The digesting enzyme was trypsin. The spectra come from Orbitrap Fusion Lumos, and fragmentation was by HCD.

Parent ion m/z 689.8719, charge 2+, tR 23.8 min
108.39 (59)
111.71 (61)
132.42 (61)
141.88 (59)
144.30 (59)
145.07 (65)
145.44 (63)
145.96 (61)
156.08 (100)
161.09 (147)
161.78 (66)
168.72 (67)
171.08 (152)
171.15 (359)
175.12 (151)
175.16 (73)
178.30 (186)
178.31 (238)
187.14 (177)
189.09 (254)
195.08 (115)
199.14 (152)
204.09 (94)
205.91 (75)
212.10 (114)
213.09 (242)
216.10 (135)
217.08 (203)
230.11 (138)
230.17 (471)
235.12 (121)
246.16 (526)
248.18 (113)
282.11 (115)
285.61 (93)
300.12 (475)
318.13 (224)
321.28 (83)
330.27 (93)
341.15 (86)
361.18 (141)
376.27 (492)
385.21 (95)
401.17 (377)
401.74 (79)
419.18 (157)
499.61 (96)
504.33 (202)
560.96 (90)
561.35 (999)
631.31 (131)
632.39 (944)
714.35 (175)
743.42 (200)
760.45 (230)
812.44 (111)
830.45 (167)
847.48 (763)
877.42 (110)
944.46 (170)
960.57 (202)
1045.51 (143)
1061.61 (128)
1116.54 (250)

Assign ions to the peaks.
  376.27 y1
  504.33 y2
  561.35 y3
  632.39 y4
  760.45 y5
  847.48 y6
  960.57 y7
  1061.61 y8
  189.09 b2
  318.13 b3
  419.18 b4
  743.42 y5-NH3
  830.45 y6-NH3
  171.08 b2-H2O
  300.12 b3-H2O
  401.17 b4-H2O
  161.09 a2
  216.10 internal SQ
  217.08 internal SE
  230.17 intact tag

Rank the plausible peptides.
{"TSETLSQAGQK[TMT6plex]": "99%"}